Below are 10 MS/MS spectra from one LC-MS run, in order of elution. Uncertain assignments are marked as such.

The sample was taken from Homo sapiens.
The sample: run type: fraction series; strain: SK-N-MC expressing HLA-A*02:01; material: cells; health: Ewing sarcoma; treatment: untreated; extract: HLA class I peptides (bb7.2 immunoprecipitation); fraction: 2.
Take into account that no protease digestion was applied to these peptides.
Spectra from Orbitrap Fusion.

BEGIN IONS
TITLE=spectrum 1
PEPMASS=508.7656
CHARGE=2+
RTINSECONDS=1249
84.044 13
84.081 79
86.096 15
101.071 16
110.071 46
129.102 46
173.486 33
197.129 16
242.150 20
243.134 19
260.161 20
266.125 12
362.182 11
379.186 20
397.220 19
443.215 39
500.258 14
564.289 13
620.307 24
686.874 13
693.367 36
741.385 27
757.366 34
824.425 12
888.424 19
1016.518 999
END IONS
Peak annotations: imm(Q-NH3) at 84.04, imm(K-NH3) at 84.08, imm(L/I) at 86.10, imm(Q) at 101.07, imm(H) at 110.07, y2-H2O at 242.15, y2-NH3 at 243.13, y2 at 260.16, b7 2+ at 379.19, y3 at 397.22, b8 2+ at 443.22, b6 at 620.31, b7-CH4SO at 693.37, y7 at 741.39, b7 at 757.37, y8-CH4SO at 824.43, y8 at 888.42, precursor at 1016.52
Ranking: {"KM[Oxidation]SGTVHQI": "95%"}

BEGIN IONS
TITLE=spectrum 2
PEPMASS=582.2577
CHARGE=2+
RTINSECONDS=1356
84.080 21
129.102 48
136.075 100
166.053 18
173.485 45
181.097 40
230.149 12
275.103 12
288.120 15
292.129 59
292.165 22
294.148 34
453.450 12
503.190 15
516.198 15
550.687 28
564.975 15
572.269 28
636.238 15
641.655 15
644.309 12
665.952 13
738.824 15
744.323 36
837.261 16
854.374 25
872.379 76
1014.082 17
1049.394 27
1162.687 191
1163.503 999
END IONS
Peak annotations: imm(K-NH3) at 84.08, imm(Y) at 136.08, y1 at 166.05, y2-CH4SO at 230.15, b2-NH3 at 275.10, b2 at 292.13, y2 at 294.15, y6 at 744.32, y7-H2O at 854.37, y7 at 872.38, precursor at 1163.50
Ranking: {"YQQSEAYKM[Oxidation]": "90%"}

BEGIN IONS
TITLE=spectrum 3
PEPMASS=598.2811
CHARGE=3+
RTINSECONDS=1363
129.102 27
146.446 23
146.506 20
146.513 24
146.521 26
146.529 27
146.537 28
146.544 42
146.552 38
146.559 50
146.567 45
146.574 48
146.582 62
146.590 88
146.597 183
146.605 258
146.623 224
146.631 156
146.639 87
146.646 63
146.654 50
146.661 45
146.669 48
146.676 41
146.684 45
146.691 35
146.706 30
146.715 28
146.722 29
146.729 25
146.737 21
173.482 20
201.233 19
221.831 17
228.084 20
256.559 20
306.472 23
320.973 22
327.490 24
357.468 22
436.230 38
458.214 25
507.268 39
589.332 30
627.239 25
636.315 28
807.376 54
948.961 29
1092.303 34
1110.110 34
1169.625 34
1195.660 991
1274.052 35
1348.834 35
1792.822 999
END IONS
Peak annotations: y4 at 436.23, b10 2+ at 458.21, y5 at 507.27, y6 at 636.32, y8 at 807.38, precursor at 1792.82
Ranking: {"GQGAHHAAGQAGNEAGRFG": "90%"}

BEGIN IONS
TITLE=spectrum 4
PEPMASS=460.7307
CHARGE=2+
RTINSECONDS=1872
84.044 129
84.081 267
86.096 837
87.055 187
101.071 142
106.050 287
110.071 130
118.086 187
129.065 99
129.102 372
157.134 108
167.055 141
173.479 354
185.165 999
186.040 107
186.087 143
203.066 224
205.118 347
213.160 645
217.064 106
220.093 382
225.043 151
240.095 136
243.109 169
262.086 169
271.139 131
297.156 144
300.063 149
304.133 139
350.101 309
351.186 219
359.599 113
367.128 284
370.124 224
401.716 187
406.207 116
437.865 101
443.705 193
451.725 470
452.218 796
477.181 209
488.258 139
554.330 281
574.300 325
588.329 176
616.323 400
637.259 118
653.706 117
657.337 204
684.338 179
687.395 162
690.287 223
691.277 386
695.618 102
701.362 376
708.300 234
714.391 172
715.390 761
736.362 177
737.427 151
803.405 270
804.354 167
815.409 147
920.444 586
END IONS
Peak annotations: imm(L/I) at 86.10, imm(N) at 87.06, y1 at 106.05, a2 at 185.17, int(AN) at 186.09, y2-NH3 at 203.07, b2 at 213.16, y2 at 220.09, int(ANG) at 243.11, int(M[Oxidation]N) at 262.09, int(NGV) at 271.14, int(GVM[Oxidation]) at 304.13, y3-NH3 at 350.10, y3 at 367.13, precursor-H2O 2+ at 451.73, precursor-NH3 2+ at 452.22, b6 at 554.33, y6 at 637.26, b7-NH3 at 684.34, y7-H2O at 690.29, y7-NH3 at 691.28, b7 at 701.36, y7 at 708.30, y8-NH3 at 804.35, b8 at 815.41, precursor at 920.44
Ranking: {"VLANGVM[Oxidation]NS": "85%"}

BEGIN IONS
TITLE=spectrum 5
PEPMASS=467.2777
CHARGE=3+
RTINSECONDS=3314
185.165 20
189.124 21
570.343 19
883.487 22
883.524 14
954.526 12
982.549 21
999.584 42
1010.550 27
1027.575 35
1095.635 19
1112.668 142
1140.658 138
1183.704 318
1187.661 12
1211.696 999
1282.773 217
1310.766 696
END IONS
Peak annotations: -
Ranking: no peptide assigned

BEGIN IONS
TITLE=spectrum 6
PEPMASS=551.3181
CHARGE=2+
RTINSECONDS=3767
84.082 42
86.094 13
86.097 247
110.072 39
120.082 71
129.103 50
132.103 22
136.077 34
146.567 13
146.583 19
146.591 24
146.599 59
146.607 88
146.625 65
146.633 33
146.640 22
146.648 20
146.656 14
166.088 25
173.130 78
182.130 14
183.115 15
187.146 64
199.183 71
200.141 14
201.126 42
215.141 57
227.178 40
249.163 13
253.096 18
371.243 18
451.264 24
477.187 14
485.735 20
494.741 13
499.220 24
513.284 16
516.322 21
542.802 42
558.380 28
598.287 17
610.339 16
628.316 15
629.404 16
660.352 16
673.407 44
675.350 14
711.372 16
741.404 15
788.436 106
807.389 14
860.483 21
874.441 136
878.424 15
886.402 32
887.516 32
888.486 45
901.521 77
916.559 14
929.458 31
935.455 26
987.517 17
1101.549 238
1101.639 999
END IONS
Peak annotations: imm(K-NH3) at 84.08, imm(L/I) at 86.10, y1 at 132.10, a2 at 173.13, b2-H2O at 183.12, b2 at 201.13, y8 2+ at 451.26, y5 at 558.38, y6 at 673.41, y7 at 788.44, y8 at 901.52, precursor at 1101.64
Ranking: {"SLLDDAKARL": "95%"}
Looks chimeric with: IIYIVHDEV (2+, m/z 550.80): b2 at 227.18, y4 at 499.22, y5 at 598.29, y6 at 711.37, y7 at 874.44

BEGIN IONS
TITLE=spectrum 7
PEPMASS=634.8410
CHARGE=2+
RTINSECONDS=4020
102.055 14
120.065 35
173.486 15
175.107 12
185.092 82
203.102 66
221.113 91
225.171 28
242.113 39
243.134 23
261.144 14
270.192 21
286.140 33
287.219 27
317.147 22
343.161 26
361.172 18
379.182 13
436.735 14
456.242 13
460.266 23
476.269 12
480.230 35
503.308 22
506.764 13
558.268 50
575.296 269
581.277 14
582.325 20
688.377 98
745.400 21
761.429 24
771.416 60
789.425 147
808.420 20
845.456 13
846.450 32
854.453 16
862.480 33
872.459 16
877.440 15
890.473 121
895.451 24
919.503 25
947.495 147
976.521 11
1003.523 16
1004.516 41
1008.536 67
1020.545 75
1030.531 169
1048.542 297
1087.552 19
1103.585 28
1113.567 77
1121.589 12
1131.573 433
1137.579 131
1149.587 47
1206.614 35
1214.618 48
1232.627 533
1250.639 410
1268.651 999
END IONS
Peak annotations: imm(E) at 102.06, y2-H2O at 243.13, y2 at 261.14, b5 at 582.33, b7 at 808.42, b8-H2O at 877.44, b8 at 895.45, b9 at 1008.54, b10 at 1137.58
Ranking: {"KLEPNPESLEL": "85%"}

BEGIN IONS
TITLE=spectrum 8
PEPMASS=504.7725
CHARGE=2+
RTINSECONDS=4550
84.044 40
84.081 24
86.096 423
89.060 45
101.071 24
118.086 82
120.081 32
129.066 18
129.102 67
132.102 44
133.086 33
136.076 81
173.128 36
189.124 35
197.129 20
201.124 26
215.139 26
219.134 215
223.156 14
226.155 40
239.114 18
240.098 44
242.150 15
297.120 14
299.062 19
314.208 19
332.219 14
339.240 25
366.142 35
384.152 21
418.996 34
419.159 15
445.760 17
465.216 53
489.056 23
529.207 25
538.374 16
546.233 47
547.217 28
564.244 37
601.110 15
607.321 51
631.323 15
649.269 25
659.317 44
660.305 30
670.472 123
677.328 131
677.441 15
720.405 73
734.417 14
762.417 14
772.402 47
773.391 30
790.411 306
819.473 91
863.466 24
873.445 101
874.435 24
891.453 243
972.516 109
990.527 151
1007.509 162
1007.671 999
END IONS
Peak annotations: imm(Q-NH3) at 84.04, imm(L/I) at 86.10, a1 at 101.07, y1 at 118.09, imm(Y) at 136.08, int(LT-H2O) at 197.13, y2-H2O at 201.12, int(LT) at 215.14, y2 at 219.13, b2-H2O at 239.11, b2-NH3 at 240.10, b3-NH3 at 297.12, y3-H2O at 314.21, y3 at 332.22, b4-NH3 at 384.15, b5-H2O at 546.23, b5-NH3 at 547.22, b5 at 564.24, b6-H2O at 659.32, b6-NH3 at 660.31, b6 at 677.33, y7-H2O at 734.42, a7 at 762.42, b7-H2O at 772.40, b7-NH3 at 773.39, b7 at 790.41, a8 at 863.47, b8-H2O at 873.45, b8-NH3 at 874.44, b8 at 891.45
Ranking: {"QQGSYILTV": "90%"}

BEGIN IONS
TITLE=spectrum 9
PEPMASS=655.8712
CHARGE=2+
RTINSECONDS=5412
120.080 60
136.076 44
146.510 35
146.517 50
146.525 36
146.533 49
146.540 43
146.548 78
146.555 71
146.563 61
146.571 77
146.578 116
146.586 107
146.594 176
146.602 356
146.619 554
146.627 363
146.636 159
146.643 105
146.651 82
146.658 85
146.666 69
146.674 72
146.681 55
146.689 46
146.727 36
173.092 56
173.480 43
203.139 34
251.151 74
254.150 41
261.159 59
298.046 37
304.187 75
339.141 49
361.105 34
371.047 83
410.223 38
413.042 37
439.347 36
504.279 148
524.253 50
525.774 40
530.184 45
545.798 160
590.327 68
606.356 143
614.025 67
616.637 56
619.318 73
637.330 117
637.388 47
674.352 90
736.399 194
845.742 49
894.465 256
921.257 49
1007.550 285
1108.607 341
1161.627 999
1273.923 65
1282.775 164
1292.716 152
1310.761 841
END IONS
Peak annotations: y2 at 203.14, b2 at 251.15, y3 at 304.19, b8-H2O 2+ at 410.22, b10 2+ at 504.28, b5 at 524.25, b11-H2O 2+ at 545.80, b12 2+ at 590.33, b6-H2O at 619.32, b6 at 637.33, b7 at 736.40, b9 at 894.47, b10 at 1007.55, b11 at 1108.61, b12-H2O at 1161.63
Ranking: {"HLADSLVTGITAL": "99%"}

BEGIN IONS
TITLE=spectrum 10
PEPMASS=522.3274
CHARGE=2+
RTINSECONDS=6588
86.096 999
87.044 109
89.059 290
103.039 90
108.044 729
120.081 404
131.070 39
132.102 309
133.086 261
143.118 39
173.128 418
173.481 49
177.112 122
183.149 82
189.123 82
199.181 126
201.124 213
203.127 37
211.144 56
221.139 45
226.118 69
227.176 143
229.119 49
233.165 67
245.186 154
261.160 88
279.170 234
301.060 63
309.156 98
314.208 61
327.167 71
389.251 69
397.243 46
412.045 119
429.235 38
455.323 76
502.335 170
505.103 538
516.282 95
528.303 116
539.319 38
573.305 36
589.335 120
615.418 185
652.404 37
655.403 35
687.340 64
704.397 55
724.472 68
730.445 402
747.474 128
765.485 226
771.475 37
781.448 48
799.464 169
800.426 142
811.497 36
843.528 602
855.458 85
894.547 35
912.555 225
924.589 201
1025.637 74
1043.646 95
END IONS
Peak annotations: imm(L/I) at 86.10, a2 at 173.13, b2 at 201.12, b3 at 314.21, y3 at 389.25, b4 at 429.24, y4 at 502.34, y5 at 615.42, b6 at 655.40, y6 at 730.45, y7 at 843.53, b8 at 924.59, precursor at 1043.65
Ranking: {"SLLDILLRT": "95%"}